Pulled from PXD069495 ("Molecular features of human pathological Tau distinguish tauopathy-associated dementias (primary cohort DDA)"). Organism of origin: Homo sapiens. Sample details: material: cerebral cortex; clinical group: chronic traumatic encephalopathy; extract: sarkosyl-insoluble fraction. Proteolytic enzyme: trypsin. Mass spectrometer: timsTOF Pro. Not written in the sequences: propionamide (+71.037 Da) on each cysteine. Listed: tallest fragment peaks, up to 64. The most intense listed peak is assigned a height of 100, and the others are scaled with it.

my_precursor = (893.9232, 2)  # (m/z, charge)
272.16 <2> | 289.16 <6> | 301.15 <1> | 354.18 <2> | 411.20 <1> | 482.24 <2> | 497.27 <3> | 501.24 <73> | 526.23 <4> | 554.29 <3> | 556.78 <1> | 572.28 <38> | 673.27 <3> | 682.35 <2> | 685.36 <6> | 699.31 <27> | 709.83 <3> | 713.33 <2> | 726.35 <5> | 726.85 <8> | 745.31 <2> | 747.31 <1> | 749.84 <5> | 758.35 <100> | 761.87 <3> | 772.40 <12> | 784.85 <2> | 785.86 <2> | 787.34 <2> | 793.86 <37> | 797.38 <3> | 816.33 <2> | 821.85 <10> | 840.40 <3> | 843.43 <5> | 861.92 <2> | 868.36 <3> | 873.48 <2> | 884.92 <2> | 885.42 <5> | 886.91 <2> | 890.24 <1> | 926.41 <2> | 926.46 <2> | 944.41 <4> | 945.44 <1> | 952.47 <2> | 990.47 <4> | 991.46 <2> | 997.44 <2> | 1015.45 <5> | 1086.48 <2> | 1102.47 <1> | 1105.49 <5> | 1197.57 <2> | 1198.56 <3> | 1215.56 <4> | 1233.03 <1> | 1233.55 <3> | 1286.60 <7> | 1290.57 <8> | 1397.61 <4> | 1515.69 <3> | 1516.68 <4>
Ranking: {"TVAPQGQDM[+15.9949]ASIAPDNR": 0.99}
Modifications: oxidation on M9
Elemental formula: C72H119N23O28S
Theoretical neutral mass: 1785.8316 Da
Explained intensity: 82%
Source protein: Ankyrin-2 (ANK2, Q01484)
Organism: Homo sapiens
Interpreted peaks: b3 272.16 | y2 289.16 | int APQG 354.18 | int PQGQ 411.20 | b5 497.27 | y4 501.24 | int PQGQD 526.23 | b6 554.29 | y5 572.28 | b7 682.35 | y6 685.36 | y13^2 709.83 | y14-CH4SO^2 726.35 | y14-CH4SO^2 M+1 726.85 | y14-NH3^2 749.84 | y14^2 758.35 | y15-CH4SO^2 761.87 | y7 772.40 | y15-H2O^2 784.85 | y15^2 793.86 | b8 797.38 | y8 843.43 | precursor-CH4SO^2 861.92 | precursor-H2O^2 884.92 | precursor-NH3^2 885.42 | b9-H2O 926.41 | y9-CH4SO 926.46 | b9 944.41 | y9 990.47 | b10-H2O 997.44 | b10 1015.45 | b11 1102.47 | y10 1105.49 | b12-H2O 1197.57 | b12-NH3 1198.56 | b12 1215.56 | y11 1233.55 | b13 1286.60 | y12 1290.57 | y14 1515.69